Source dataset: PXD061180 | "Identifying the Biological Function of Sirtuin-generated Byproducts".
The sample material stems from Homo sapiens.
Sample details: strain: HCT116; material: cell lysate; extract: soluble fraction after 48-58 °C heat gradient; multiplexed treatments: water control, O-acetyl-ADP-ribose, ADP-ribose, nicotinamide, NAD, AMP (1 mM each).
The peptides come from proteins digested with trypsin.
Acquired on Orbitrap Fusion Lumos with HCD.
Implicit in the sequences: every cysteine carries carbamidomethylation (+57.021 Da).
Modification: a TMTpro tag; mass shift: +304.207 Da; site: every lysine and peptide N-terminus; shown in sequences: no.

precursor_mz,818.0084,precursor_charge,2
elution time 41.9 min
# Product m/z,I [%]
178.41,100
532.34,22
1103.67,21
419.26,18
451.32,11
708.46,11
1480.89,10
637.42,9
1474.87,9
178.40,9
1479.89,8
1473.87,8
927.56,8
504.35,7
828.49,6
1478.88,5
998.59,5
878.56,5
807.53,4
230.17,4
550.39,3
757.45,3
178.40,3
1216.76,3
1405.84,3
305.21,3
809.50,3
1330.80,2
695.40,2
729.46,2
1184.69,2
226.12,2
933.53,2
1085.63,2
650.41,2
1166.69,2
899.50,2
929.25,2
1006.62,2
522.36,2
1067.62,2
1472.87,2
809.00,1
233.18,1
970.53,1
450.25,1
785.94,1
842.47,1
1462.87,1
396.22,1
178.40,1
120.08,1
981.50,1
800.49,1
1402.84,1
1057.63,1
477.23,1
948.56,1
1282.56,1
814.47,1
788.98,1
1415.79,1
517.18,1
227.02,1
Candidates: {"NLPQAVASVK": "99%"}
PTMs: only the fixed ones; Elemental formula: C61[13C]14H129N15[15N]4O20; Theoretical neutral mass: 1634.0012 Da; Precursor mass error: +0.6 ppm; Backbone bonds with an ion: 9 of 9; Protein match: 1-phosphatidylinositol 3-phosphate 5-kinase (PIKFYVE, Q9Y2I7); Protein positions: 945-954
What each peak is:
226.12 → int(PQ)
305.21 → tag ion
396.22 → int(PQAV)
419.26 → b1
451.32 → y1
504.35 → a2
532.34 → b2
550.39 → y2
637.42 → y3
708.46 → y4
729.46 → a4
757.45 → b4
800.49 → a5
807.53 → y5
809.00 → precursor-H2O 2+
809.50 → precursor-NH3 2+
828.49 → b5
878.56 → y6
927.56 → b6
998.59 → b7
1006.62 → y7
1057.63 → a8
1067.62 → b8-H2O
1085.63 → b8
1103.67 → y8
1166.69 → b9-H2O
1184.69 → b9
1216.76 → y9